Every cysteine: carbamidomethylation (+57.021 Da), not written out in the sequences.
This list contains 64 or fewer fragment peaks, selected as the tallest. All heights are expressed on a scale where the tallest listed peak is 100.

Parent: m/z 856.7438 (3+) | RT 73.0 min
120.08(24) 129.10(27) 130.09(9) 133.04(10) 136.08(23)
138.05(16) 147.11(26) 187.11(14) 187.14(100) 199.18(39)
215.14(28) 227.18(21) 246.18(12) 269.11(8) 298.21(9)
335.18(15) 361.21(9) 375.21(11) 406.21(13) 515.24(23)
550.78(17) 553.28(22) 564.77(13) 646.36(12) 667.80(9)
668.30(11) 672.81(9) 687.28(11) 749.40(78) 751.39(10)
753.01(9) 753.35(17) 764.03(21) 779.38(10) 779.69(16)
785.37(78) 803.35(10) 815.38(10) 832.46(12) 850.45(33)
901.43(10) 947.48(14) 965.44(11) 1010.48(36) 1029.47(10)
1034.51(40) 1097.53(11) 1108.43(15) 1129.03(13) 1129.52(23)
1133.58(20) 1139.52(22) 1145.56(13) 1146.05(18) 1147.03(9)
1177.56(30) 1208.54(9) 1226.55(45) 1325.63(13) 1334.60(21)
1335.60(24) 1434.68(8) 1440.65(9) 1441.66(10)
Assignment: TIPPMVM[+15.9949]DKVDVSECTPVFAGMK
Conf.: 90%
Alternatives: TIPPM[+15.9949]VMDKVDVSECTPVFAGMK (prob. 5%)
Formula: C111H182N26O35S4
Share of listed intensity explained: 57%
Cleavages seen: 16 of 22
Protein: Vitellogenin domain-containing protein (apobb.1, A0A8C4GX89)
Location: 924-946
Measured neutral mass: 2567.210 Da
Order not shown by the fragments: T1-I2, P4-V6, M7-D8, K9-V10, P17-V18
Peaks accounted for (best match):
120.08	F immonium
129.10	y1-H2O
130.09	y1-NH3
133.04	C(cam) immonium
147.11	y1
187.14	a2
215.14	b2
335.18	y3
375.21	y7^2
406.21	y4
553.28	y5
687.28	internal-PPMVM[+15.9949]D
749.40	y7
785.37	y21^3
850.45	y8
901.43	b8
965.44	y17^2
1010.48	y9
1129.03	y20^2
1129.52	y20^2 isotope
1139.52	y10
1146.05	b21^2
1177.56	y21^2
1208.54	y11-H2O
1226.55	y11
1325.63	y12
1440.65	y13
1441.66	y13 isotope

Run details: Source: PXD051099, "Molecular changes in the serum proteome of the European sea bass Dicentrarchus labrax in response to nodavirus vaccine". Origin (species): Dicentrarchus labrax. The sample: material: blood serum. Digestion: trypsin. Acquisition instrument: Orbitrap Exploris 480.